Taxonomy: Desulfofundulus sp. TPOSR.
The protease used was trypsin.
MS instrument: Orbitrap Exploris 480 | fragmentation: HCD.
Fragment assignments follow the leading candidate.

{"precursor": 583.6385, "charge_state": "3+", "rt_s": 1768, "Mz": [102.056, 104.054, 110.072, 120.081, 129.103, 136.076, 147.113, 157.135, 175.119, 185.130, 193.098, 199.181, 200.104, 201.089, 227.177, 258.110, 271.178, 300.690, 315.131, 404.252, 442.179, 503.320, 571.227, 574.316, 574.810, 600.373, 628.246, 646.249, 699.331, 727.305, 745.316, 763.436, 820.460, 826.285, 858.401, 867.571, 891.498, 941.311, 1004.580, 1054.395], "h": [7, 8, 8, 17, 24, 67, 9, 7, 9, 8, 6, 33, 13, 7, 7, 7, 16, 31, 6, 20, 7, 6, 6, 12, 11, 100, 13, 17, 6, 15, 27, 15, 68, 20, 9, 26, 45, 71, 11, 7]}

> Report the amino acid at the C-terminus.
Lysine, written K.

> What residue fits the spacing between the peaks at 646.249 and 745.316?
The observed gap, 99.067, agrees with the residue mass of valine (V), 99.068.

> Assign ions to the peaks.
147.11 (y1+ +K) | 404.25 (y4+ +TGV) | 503.32 (y5+ +V) | 600.37 (y6+ +P) | 300.69 (y6++) | 763.44 (y7+ +Y) | 820.46 (y8+ +G) | 891.50 (y9+ +A) | 1004.58 (y10+ +L) | 201.09 (b2+ +EA) | 646.25 (b6+) | 745.32 (b7+ +V) | 858.40 (b8+ +L) | 129.10 (y1-H2O+) | 442.18 (b4-H2O+) | 628.25 (b6-H2O+) | 727.31 (b7-H2O+) | 102.06 (a1+) | 157.14 (internal LA-CO) | 185.13 (internal LA) | 258.11 (internal QE) | 315.13 (internal QEG) | 104.05 (imm M) | 136.08 (imm Y)

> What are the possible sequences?
EAMQEGVLAGYPVTGVK [near certain, 99%]

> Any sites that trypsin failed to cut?
Zero missed sites.

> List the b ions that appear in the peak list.
b2, b6, b7 and b8.

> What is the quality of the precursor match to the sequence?
Since the calculated m/z is 583.6344, the error works out to +7.0 ppm.